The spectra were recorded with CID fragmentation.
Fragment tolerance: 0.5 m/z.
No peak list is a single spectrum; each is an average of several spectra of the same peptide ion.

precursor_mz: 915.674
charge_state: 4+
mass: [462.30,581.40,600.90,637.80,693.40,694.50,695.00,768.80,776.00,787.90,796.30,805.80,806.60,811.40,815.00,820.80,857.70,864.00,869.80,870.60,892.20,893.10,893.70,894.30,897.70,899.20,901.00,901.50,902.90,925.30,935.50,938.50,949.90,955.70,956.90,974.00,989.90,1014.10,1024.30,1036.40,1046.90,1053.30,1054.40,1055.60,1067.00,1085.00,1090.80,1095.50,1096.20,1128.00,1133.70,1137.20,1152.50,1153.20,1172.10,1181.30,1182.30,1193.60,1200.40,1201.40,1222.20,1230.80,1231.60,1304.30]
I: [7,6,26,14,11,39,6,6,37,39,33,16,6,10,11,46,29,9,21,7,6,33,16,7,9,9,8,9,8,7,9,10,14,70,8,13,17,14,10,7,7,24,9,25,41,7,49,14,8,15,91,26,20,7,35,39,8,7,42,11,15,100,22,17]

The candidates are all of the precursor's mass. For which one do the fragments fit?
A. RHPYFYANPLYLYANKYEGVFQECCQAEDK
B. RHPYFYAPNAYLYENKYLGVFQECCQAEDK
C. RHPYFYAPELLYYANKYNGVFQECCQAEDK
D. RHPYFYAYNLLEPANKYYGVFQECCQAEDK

Which one? C, RHPYFYAPELLYYANKYNGVFQECCQAEDK.

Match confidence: confident, 99%
Ions assigned: 462.30 is y4, 693.40 is y6, 796.30 is y7, 925.30 is y8, 1053.30 is y9, 1200.40 is y10, 600.90 is y10²⁺, 938.50 is y16²⁺, 974.00 is y17²⁺, 1055.60 is y18²⁺, 1137.20 is y19²⁺, 1193.60 is y20²⁺, 935.50 is b7, 581.40 is b9²⁺, 637.80 is b10²⁺, 694.50 is b11²⁺, 776.00 is b12²⁺, 857.70 is b13²⁺, 893.10 is b14²⁺, 949.90 is b15²⁺, 1014.10 is b16²⁺, 1095.50 is b17²⁺, 1152.50 is b18²⁺, 768.80 is b18³⁺, 1181.30 is b19²⁺, 787.90 is b19³⁺, 1230.80 is b20²⁺, 820.80 is b20³⁺, 1304.30 is b21²⁺, 955.70 is b23³⁺, 989.90 is b24³⁺, 1024.30 is b25³⁺, 1067.00 is b26³⁺, 1133.70 is b28³⁺, 1090.80 is b27³⁺ or y27³⁺, 1172.10 is b29³⁺ or b19-H2O²⁺, 1054.40 is y9 M+1, 1201.40 is y10 M+1